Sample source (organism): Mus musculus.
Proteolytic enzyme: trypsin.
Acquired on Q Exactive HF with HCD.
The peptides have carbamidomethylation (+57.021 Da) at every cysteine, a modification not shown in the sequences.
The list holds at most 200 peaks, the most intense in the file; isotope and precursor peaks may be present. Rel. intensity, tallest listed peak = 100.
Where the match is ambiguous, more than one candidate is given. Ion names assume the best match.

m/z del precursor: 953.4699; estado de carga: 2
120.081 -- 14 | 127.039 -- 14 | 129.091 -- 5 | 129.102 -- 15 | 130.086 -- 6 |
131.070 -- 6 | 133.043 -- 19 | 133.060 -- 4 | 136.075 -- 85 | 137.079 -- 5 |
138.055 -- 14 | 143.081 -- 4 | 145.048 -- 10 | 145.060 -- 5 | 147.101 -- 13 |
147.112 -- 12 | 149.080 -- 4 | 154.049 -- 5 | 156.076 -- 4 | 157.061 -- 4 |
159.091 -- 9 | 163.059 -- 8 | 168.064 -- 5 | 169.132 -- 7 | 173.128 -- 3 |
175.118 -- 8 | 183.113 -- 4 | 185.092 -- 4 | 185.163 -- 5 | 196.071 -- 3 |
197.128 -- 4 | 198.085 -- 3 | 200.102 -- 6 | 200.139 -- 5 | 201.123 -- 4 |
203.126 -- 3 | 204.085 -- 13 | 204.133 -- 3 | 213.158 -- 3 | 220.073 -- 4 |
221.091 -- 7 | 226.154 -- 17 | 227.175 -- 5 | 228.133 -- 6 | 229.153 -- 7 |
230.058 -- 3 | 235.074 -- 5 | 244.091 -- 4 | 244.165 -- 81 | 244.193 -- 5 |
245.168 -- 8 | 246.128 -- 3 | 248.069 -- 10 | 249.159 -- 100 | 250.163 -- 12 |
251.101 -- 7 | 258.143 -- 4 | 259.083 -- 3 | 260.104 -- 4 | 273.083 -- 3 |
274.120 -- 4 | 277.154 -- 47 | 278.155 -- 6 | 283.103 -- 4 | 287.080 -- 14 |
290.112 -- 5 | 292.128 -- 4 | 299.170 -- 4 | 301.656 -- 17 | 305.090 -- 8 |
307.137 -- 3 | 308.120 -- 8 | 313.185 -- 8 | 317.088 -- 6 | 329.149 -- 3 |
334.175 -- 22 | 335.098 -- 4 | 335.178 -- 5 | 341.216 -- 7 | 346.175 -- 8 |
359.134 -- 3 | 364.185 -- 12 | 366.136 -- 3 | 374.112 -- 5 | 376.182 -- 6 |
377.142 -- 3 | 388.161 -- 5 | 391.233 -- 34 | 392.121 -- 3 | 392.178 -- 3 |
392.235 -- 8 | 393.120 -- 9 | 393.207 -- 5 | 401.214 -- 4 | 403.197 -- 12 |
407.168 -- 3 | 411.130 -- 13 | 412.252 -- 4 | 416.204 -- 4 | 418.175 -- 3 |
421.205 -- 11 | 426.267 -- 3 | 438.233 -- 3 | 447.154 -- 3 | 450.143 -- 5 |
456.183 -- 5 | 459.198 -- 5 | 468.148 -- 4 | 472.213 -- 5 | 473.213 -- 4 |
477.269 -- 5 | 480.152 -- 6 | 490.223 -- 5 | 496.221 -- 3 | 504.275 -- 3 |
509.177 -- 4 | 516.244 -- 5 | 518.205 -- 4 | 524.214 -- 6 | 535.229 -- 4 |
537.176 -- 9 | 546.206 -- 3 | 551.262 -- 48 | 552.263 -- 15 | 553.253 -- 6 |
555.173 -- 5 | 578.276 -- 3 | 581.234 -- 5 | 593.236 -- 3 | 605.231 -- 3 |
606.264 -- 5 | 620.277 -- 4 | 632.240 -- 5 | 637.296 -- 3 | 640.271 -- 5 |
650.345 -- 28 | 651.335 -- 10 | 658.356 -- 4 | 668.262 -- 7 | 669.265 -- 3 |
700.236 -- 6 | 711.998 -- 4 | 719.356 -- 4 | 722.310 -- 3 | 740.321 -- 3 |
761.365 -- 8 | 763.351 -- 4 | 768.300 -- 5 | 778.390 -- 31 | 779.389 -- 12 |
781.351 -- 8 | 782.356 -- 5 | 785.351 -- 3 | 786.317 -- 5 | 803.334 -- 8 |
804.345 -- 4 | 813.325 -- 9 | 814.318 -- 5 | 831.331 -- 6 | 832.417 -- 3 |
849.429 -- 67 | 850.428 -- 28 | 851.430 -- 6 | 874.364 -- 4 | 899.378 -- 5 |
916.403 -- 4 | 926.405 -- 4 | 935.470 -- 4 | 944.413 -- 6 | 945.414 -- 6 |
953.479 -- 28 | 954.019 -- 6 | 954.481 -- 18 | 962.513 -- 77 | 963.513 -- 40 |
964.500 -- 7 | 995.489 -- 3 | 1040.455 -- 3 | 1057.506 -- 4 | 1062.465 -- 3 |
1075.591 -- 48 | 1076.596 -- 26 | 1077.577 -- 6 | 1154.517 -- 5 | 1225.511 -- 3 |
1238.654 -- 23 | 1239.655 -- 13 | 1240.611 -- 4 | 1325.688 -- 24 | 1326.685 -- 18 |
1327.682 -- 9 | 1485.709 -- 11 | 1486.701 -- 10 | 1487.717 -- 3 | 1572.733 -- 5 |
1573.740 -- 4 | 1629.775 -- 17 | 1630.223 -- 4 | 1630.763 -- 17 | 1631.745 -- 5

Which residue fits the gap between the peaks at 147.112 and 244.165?
The gap equals 97.053 and corresponds to proline (P), which has a residue mass of 97.053.

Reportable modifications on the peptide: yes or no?
No, none.

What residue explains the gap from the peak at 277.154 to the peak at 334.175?
The step is 57.021; glycine (G) has residue mass 57.021 and matches it.

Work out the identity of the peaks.
147.112  y1
244.165  y2
391.233  y3
551.262  y4
778.390  y6
849.429  y7
962.513  y8
1075.591  y9
1238.654  y10
1325.688  y11
1485.709  y12
1572.733  y13
1629.775  y14
277.154  b2
334.175  b3
421.205  b4
581.234  b5
668.262  b6
831.331  b7
944.413  b8
1057.506  b9
129.102  y1-H2O
130.086  y1-NH3
226.154  y2-H2O
761.365  y6-NH3
403.197  b4-H2O
813.325  b7-H2O
926.405  b8-H2O
249.159  a2
640.271  a6
803.334  a7
145.060  internal GS
200.102  internal AQ
200.139  internal QV-CO
220.073  internal SC-CO
221.091  internal YG
227.175  internal IL
228.133  internal QV
230.058  internal SC-H2O
248.069  internal SC
251.101  internal SY
260.104  internal VC
287.080  internal GSC-H2O
290.112  internal YGS-H2O
299.170  internal AQV
305.090  internal GSC
308.120  internal YGS
313.185  internal LAQ
317.088  internal SCS-H2O
335.098  internal SCS
346.175  internal SYI-H2O
364.185  internal SYI
388.161  internal QVC
392.121  internal GSCS
393.120  internal CSY-H2O
411.130  internal CSY
412.252  internal LAQV
426.267  internal ILAQ
459.198  internal AQVC
477.269  internal SYIL
524.214  internal CSYI
535.229  internal QVCF
120.081  immonium F
133.043  immonium C(cam)
136.075  immonium Y
137.079  immonium Y iso1
245.168  y2 iso1
250.163  a2 iso1
278.155  b2 iso1
335.178  b3 iso1
392.235  y3 iso1
552.263  y4 iso1
669.265  b6 iso1
779.389  y6 iso1
804.345  a7 iso1
850.428  y7 iso1
851.430  y7 iso2
945.414  b8 iso1
963.513  y8 iso1
1076.596  y9 iso1
1239.655  y10 iso1
1326.685  y11 iso1
1327.682  y11 iso2
1486.701  y12 iso1
1487.717  y12 iso2
1573.740  y13 iso1

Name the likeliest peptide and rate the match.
{"LYGSCSYILAQVCFPK": 0.99}

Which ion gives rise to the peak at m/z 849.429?
m/z 849.429: y7, the last 7 residues (AQVCFPK), charge 1+.

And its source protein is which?
Mucin-2 (Fcgbpl1, E9PVG8), residues 2050 to 2065.

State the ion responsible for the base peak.
The signal at m/z 249.159 is annotated a2: the first 2 residues (LY), charge 1+, minus CO.